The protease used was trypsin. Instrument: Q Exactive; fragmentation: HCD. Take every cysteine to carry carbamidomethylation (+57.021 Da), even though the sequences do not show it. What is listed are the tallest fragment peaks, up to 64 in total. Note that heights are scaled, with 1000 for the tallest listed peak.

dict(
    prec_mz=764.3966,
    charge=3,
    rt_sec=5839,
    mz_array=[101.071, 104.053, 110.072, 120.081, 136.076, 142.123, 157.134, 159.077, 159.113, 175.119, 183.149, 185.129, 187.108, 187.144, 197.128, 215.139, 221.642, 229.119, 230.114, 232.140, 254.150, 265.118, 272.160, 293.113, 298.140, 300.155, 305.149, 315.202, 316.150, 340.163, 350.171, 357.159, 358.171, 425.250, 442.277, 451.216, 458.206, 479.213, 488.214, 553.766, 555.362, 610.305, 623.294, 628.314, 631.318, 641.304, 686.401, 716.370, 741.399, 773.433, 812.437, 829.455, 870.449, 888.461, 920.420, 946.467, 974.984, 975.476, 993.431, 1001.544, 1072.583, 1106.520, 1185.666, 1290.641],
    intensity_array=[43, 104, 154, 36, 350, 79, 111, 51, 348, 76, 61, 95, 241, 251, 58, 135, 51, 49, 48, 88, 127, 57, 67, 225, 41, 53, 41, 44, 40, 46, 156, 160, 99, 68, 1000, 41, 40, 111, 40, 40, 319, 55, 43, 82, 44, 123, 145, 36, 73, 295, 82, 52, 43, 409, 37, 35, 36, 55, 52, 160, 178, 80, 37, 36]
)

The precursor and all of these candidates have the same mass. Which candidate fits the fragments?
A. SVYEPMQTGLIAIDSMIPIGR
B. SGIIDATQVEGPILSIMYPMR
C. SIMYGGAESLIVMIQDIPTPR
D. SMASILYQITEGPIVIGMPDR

The answer is A.

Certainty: confident
Labelled peaks: 101.071 (Q immonium), 104.053 (M immonium), 136.076 (Y immonium), 157.134 (internal-IA-28), 159.077 (internal-TG), 159.113 (a2), 175.119 (y1), 185.129 (internal-IA), 187.108 (b2), 221.642 (y4^2), 229.119 (internal-ID), 230.114 (internal-QT), 232.140 (y2), 254.150 (internal-TGL-18), 265.118 (internal-YE-28), 272.160 (internal-TGL), 293.113 (internal-YE), 298.140 (internal-IDS-18), 300.155 (internal-AID), 316.150 (internal-IDS), 350.171 (b3), 357.159 (internal-PMQ), 425.250 (y4-17), 442.277 (y4), 451.216 (a4), 458.206 (internal-PMQT), 479.213 (b4), 555.362 (y5), 628.314 (internal-PMQTGL), 686.401 (y6), 773.433 (y7), 870.449 (y8-18), 888.461 (y8), 993.431 (b9), 1001.544 (y9), 1072.583 (y10), 1106.520 (b10), 1185.666 (y11), 1290.641 (b12)